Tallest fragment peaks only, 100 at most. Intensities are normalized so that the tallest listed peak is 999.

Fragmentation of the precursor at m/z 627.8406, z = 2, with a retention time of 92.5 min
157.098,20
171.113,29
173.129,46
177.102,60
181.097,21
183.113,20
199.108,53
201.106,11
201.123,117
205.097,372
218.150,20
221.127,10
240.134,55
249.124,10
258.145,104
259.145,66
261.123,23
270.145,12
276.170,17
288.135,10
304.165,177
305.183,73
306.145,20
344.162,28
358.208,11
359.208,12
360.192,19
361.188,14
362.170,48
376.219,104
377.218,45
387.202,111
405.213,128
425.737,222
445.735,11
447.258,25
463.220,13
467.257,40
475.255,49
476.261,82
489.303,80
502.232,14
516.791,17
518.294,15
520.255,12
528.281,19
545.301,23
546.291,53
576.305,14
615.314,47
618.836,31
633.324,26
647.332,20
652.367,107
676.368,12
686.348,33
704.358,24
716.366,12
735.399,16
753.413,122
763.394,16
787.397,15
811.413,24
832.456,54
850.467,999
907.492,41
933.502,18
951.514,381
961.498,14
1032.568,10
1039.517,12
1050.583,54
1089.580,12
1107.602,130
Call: FGVTPTYLASAK (99%)
Chemical formula: C59H91N13O17 | Calculated mass: 1253.6656 Da | Mass error: +0.8 ppm | Backbone bonds with an ion: 10 of 11 | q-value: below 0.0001 | From protein: Glutamate synthase [NADPH] large chain (gltB, O67512) | Location: 930-941 | Organism: Aquifex aeolicus | Neutral mass: 1253.667 Da | Order not shown by the fragments: A11-K12
Annotation: internal-GV = 157.098, internal-TP-CO = 171.113, a2 = 177.102, internal-TP-H2O = 181.097, internal-TP = 199.108, y2-NH3 = 201.123, b2 = 205.097, y2 = 218.150, internal-GVT-H2O = 240.134, internal-GVT = 258.145, a3 = 276.170, b3 = 304.165, y3 = 305.183, internal-PTY-H2O = 344.162, y4-H2O = 358.208, internal-PTY = 362.170, y4 = 376.219, a4 = 377.218, b4-H2O = 387.202, b4 = 405.213, y8++ = 425.737, internal-TPTY = 463.220, y9-H2O++ = 467.257, internal-PTYL = 475.255, y9++ = 476.261, y5 = 489.303, y10-H2O++ = 516.791, y11-H2O++ = 545.301, internal-PTYLA = 546.291, precursor-H2O++ = 618.836, internal-PTYLAS = 633.324, y6 = 652.367, y7-H2O = 735.399, y7 = 753.413, y8-H2O = 832.456, y8 = 850.467, y9-H2O = 933.502, y9 = 951.514, y10-H2O = 1032.568, y10 = 1050.583, y11 = 1107.602

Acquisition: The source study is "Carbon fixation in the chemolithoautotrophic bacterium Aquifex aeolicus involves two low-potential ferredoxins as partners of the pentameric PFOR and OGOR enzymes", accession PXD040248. Species of origin: Aquifex aeolicus. Experimental condition: strain: VF5; material: cells; medium: SME mineral medium with thiosulfate under H2/CO2; time: late exponential phase; extract: total protein extract (5% SDS), S-Trap digestion. Digested with trypsin. MS2 spectra: HCD, acquired on Q Exactive.